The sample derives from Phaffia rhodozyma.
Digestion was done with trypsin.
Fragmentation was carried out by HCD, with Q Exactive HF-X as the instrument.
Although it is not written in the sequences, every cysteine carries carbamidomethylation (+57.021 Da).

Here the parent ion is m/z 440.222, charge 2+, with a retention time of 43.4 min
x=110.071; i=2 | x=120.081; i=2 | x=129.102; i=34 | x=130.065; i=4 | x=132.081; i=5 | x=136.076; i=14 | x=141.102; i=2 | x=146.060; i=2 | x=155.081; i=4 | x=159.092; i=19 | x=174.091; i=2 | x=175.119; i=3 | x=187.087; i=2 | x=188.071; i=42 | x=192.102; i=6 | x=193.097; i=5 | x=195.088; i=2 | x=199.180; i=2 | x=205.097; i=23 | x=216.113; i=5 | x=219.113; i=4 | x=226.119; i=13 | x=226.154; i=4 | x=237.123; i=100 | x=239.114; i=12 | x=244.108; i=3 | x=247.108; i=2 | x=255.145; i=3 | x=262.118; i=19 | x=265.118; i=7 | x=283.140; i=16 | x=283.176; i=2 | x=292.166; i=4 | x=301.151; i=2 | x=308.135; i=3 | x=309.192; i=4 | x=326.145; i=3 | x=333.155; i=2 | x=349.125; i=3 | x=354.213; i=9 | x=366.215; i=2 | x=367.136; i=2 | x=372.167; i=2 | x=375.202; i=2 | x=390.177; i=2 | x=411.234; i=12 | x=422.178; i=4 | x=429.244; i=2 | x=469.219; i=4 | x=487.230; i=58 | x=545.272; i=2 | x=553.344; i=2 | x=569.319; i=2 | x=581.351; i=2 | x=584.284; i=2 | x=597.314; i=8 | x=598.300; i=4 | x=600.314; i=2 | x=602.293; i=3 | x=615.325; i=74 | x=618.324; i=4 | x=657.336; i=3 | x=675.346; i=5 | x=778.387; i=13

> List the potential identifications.
TYKPGAGW
Assignment confidence: 0.99

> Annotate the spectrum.
136.076: Imm-Y, 155.081: PG internal, 159.092: Imm-W, 187.087: y1-H2O, 205.097: y1, 226.119: PGA internal, 226.154: KP internal, 237.123: a2, 244.108: y2-H2O, 247.108: b2-H2O, 262.118: y2, 265.118: b2, 283.140: PGAG internal, 283.176: KPG internal, 292.166: YK internal, 301.151: b6-NH3++, 333.155: y3, 354.213: KPGA internal, 372.167: y4-H2O, 375.202: b3-H2O, 390.177: y4, 487.230: y5, 598.300: y6-NH3, 600.314: b6-H2O, 615.325: y6, 618.324: b6, 657.336: b7-H2O, 675.346: b7, 778.387: y7